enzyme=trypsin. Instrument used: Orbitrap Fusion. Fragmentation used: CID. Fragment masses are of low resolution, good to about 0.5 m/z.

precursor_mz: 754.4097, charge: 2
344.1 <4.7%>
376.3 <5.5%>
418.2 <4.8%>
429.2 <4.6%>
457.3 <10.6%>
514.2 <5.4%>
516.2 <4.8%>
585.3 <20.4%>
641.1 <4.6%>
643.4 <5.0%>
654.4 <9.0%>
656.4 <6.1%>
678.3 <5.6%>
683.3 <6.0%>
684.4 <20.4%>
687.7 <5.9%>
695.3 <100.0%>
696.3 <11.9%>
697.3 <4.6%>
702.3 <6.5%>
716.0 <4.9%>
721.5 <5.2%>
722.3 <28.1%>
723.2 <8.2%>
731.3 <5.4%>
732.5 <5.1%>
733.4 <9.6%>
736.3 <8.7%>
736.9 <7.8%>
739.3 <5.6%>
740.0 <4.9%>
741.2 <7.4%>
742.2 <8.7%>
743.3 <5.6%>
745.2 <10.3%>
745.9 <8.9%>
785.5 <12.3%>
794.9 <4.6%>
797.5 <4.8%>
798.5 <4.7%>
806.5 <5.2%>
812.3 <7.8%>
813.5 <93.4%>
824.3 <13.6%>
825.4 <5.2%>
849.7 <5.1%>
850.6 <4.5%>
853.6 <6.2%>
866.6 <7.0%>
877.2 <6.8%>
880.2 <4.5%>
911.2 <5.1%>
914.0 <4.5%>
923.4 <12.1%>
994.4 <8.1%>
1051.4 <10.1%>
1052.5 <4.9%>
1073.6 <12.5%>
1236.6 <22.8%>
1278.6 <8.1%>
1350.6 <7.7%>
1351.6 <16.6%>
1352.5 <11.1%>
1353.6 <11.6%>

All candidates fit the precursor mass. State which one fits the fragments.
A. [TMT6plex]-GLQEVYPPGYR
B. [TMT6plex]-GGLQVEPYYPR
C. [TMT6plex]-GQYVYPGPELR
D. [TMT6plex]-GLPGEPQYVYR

The peptide is [TMT6plex]-GGLQVEPYYPR (B).

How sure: very strong
Peak labels:
695.3,y5
813.5,b6
1236.6,b9
684.4,b5
585.3,b4
824.3,y6
1073.6,b8
923.4,y7
696.3,y5 isotope
457.3,b3
745.2,parent-H2O++
1051.4,y8
656.4,a5
678.3,y5-NH3
825.4,y6 isotope
1052.5,y8 isotope
418.2,y3-NH3
344.1,b2
429.2,a3